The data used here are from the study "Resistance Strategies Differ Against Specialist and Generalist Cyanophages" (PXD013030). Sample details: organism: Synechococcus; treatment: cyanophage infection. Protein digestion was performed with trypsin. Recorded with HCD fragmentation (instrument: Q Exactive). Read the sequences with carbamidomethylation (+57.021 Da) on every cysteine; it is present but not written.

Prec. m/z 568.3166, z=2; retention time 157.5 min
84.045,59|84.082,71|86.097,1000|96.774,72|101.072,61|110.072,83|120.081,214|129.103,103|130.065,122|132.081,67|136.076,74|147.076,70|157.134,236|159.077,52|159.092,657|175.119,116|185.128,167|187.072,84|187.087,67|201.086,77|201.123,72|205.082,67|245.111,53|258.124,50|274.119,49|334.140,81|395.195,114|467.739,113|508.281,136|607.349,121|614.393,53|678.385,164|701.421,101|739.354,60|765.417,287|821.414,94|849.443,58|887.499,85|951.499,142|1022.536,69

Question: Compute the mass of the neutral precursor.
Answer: M = (m/z − 1.00728) × 2 = 1134.619 Da.

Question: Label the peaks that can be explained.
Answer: 395.195 y3 +M(ox)TK, 508.281 y4 +I, 607.349 y5 +V, 678.385 y6 +A, 765.417 y7 +S, 951.499 y8 +W, 1022.536 y9 +A, 185.128 b2 +IA, 129.103 y1-18, 701.421 y7-64, 887.499 y8-64, 467.739 y8-17^2, 157.134 a2, 159.077 int SA, 258.124 int AW, 274.119 int WS, 84.082 immonium K-17, 86.097 immonium L/I, 159.092 immonium W

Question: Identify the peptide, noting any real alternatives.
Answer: IAWSAVIM(ox)TK
Estimated confidence: secure

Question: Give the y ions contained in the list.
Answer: y3, y4, y5, y6, y7, y8 and y9.

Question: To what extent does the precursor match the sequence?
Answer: The error is +7.0 ppm, given a calculated m/z of 568.3126.